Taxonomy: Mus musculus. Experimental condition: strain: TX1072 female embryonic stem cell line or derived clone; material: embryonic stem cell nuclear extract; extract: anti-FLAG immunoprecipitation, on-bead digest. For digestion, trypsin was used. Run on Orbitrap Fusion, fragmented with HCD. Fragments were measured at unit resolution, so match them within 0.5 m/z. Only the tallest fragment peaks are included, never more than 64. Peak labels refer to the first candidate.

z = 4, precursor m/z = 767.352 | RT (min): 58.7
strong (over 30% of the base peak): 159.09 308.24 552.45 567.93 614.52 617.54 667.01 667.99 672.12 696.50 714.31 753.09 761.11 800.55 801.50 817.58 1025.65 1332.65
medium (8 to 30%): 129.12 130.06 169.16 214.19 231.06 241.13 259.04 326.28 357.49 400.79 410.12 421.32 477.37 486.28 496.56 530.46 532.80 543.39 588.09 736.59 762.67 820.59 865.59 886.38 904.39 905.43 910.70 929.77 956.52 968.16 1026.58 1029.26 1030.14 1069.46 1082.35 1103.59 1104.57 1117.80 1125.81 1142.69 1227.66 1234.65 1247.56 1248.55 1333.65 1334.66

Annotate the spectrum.
m/z 129.12: a1 or y1-H2O
m/z 159.09: immonium W
m/z 477.37: y4
m/z 486.28: b4
m/z 667.01: b18+++
m/z 696.50: y14++
m/z 714.31: b6
m/z 753.09: y15++
m/z 762.67: b21+++
m/z 817.58: y16++ or b7
m/z 886.38: b8-H2O
m/z 904.39: b8
m/z 905.43: b8 isotope
m/z 910.70: y17++
m/z 956.52: y9
m/z 968.16: y18++
m/z 1025.65: y19++
m/z 1069.46: y10
m/z 1082.35: y20++
m/z 1125.81: y21++
m/z 1247.56: b11
m/z 1248.55: b11 isotope

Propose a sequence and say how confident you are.
* RLSENNCSLDDWEIGAGHLSSSAFNSEK | confident, 99%

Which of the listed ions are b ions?
b4, b6, b8, b11, b18 and b21.

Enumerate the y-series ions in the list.
y4, y9, y10, y14, y15, y17, y18, y19, y20 and y21.